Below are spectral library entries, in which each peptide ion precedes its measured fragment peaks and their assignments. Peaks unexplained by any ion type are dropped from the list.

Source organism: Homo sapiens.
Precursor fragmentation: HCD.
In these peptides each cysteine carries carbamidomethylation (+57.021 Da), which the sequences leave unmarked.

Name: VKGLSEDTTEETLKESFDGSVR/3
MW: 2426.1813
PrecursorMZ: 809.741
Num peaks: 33
120.082 7 immonium F
175.121 9 y1
211.146 7 b2-NH3
228.172 39 b2
285.195 10 b3
299.211 6 int KGL
370.283 8 a4
398.278 4 b4
418.244 41 y4
512.763 12 y9++
680.339 9 y6
684.347 4 y12++
767.375 33 y7
776.717 38 y21+++
799.396 4 y14++
803.732 4 prec-H2O+++
804.069 14 prec-NH3+++
830.930 4 b15++
849.914 12 y15++
896.413 41 y8
907.428 8 y16++
971.956 7 y17++
972.455 12 y17++ M+1
1015.470 48 y18++
1024.515 23 y9
1072.022 15 y19++
1091.518 9 y20-H2O++
1100.525 100 y20++
1137.598 8 y10
1238.646 7 y11
1367.691 8 y12
1385.697 4 b13-H2O
1403.695 4 b13
Confidence: confident

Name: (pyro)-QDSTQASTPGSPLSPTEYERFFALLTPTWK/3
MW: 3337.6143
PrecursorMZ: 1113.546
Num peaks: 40
101.071 4 immonium Q
159.091 5 immonium W
200.103 5 int QA
212.102 6 int TQ-H2O
230.112 11 int TQ
242.113 8 int PGS
314.097 4 b3
316.164 6 y2-NH3
317.144 4 int STQ
333.191 14 y2
387.147 5 a4
397.134 48 b4-H2O
415.144 25 b4
432.171 14 int DSTQ
434.240 5 y3
452.246 6 int PGSPL
513.283 7 y4-H2O
525.192 35 b5-H2O
531.291 58 y4
539.280 6 int PGSPLS
543.203 67 b5
596.229 10 b6-H2O
597.221 4 b6-NH3
614.240 100 b6
632.338 20 y5
683.261 12 b7-H2O
701.267 5 b7
745.423 7 y6
784.307 10 b8-H2O
858.503 4 y7
929.534 4 y8
1000.015 14 y16++
1043.536 10 y17++
1148.598 32 y19++
1220.636 8 y21++
1260.144 10 y22-H2O++
1269.161 95 y22++
1319.684 14 y23++
1363.195 12 y24++
1398.708 7 y25++
Confidence: confident